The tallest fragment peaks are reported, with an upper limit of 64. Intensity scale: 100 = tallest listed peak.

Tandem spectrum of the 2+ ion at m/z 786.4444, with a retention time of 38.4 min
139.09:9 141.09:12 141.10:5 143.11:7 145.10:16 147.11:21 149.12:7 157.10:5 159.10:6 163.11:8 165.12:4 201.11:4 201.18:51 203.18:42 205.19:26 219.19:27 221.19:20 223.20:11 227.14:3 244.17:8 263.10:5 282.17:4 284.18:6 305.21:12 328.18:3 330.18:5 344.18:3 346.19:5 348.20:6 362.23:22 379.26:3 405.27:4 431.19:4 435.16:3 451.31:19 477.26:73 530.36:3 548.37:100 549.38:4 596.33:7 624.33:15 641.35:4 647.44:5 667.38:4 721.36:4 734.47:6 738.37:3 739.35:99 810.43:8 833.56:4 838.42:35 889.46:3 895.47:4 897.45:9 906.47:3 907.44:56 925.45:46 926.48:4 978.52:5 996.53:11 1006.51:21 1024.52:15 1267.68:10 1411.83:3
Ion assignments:
451.31 y1
548.37 y2
647.44 y3
734.47 y4
362.23 b1
477.26 b2
624.33 b3
739.35 b4
838.42 b5
925.45 b6
1024.52 b7
907.44 b6-H2O
1006.51 b7-H2O
596.33 a3
810.43 a5
897.45 a6
996.53 a7
263.10 internal-DF
305.21 cleaved tag
Candidate: (itraq8)-GDFDVSVPK(itraq8) (confidence 0.99)
Mods: an iTRAQ 8-plex tag on the N-terminus and an iTRAQ 8-plex tag on K9
Calculated monoisotopic mass: 1570.8816 Da
Matched intensity: 59%
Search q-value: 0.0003
Precursor neutral mass: 1570.874 Da
Order not shown by the fragments: none

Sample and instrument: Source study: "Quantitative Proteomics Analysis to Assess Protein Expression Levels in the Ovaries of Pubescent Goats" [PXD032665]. The material is from Capra hircus. The sample: strain: Anhui white goat; material: ovary; itraq mix: prepubertal and pubertal ovaries. Digestion protease: trypsin. What were the spectra measured on? Q Exactive HF.